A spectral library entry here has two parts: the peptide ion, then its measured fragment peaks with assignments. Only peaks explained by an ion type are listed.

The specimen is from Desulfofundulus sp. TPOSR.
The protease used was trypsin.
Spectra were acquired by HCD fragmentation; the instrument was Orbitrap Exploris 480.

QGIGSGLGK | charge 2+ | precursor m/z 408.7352
101.071 15 a1+
129.103 52 y1-H2O+
130.087 13 y1-NH3+
143.119 10 internal GI-CO
145.062 4 internal GS
147.113 22 y1+
158.093 6 a2+
168.078 10 b2-H2O+
169.062 9 b2-NH3+
171.114 5 internal GI
186.089 10 b2+
186.125 10 y2-H2O+
204.135 40 y2+
228.136 6 internal GIG
282.145 13 b3-NH3+
299.174 5 b3+
316.193 4 y7++
317.220 4 y3+
339.168 9 b4-NH3+
374.242 17 y4+
399.729 100 precursor-H2O++
461.275 22 y5+
482.240 10 b6-H2O+
500.283 9 y6-H2O+
518.295 99 y6+
595.324 9 b7-H2O+
631.378 16 y7+
652.343 8 b8-H2O+
670.363 4 b8+
688.401 16 y8+
Est. probability: 99%

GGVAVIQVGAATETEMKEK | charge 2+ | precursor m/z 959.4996
129.103 5 y1-H2O+
214.119 15 b3+
228.134 3 internal QV
242.151 7 internal IQ
257.162 6 a4+
276.156 4 y2+
285.157 53 b4+
327.203 3 internal GVAV
341.220 7 internal VIQ
356.231 24 a5+
384.225 54 b5+
398.241 10 internal IQVG
404.251 6 y3+
412.256 3 internal AVIQ
469.317 12 a6+
497.310 21 b6+
535.293 8 y4+
597.373 5 a7+
608.345 3 b7-NH3+
625.369 16 b7+
664.337 4 y5+
696.443 4 a8+
702.344 3 y13-H2O++
702.842 5 y13-NH3++
706.431 3 b8-H2O+
707.415 3 b8-NH3+
711.353 5 y13++
724.438 16 b8+
765.384 9 y6+
767.895 11 y14++
781.460 3 b9+
817.432 6 y15++
852.948 5 y16++
894.428 6 y7+
923.536 2 b11+
950.502 3 precursor-H2O++
950.999 4 precursor-NH3++
995.475 13 y8+
1066.511 20 y9+
1137.548 14 y10+
1176.562 5 y11-H2O+
1194.573 100 y11+
1293.639 49 y12+
1404.675 21 y13-NH3+
1421.704 44 y13+
1534.785 41 y14+
1633.854 6 y15+
Est. probability: 90%

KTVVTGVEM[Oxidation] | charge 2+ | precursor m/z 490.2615
101.108 4 a1+
102.056 9 imm E
166.054 100 y1+
201.125 6 internal TV
230.152 6 b2+
258.147 7 internal VTG
277.086 96 y2-H2O+
295.097 27 y2+
300.194 4 internal TVV
311.208 3 b3-H2O+
329.219 12 b3+
357.216 7 internal VVTG
387.190 10 y4-CH4SO+
394.164 3 y3+
400.295 9 a4+
410.281 4 b4-H2O+
428.288 16 b4+
451.189 8 y4+
458.263 14 precursor-CH4SO++
511.325 4 b5-H2O+
529.335 7 b5+
534.227 5 y5-H2O+
552.237 15 y5+
568.348 7 b6-H2O+
586.358 22 b6+
657.435 14 a7+
667.416 12 b7-H2O+
685.428 37 b7+
796.460 11 b8-H2O+
814.472 31 b8+
Est. probability: 99%